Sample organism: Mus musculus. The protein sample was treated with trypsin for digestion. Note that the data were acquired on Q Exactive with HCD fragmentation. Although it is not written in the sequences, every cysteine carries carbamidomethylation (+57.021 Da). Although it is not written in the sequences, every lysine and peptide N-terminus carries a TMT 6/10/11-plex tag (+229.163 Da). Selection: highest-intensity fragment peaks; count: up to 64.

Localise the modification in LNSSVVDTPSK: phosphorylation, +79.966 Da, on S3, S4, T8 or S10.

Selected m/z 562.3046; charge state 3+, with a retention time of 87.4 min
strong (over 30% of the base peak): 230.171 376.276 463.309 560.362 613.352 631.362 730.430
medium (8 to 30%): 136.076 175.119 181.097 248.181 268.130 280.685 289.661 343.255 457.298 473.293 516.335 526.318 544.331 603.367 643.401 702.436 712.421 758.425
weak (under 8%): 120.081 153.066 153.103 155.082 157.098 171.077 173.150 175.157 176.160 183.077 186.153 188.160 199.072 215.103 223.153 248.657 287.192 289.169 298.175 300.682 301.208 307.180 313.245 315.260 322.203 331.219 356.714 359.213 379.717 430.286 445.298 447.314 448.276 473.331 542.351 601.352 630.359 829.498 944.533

The evidence from y3(2+) at 280.685, y2 at 463.309 and y3 at 560.362 fits T8 and not S10. Evidence: b4 at 631.362, b5 at 730.430 and b6 at 829.498. Fits T8. Does not fit S4. b3 at 544.331, b4 at 631.362 and b5 at 730.430: consistent with T8, not with S3. The position is T8, as in LNSSVVDT[Phospho]PSK.

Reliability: 0.99
Annotation:
y1	376.276
y2	463.309
y3	560.362
y3(2+)	280.685
b1	343.255
b2	457.298
b3	544.331
b4	631.362
b5	730.430
b6	829.498
b7	944.533
y2-H2O	445.298
y2-H2O(2+)	223.153
y3-H2O	542.351
y4-H3PO4	643.401
y4-H3PO4(2+)	322.203
y5-H3PO4	758.425
y5-H3PO4(2+)	379.717
b3-H2O	526.318
b4-H2O	613.352
b5-H2O	712.421
a1	315.260
a3	516.335
a4	603.367
a5	702.436
internal-VD	215.103
whole tag	230.171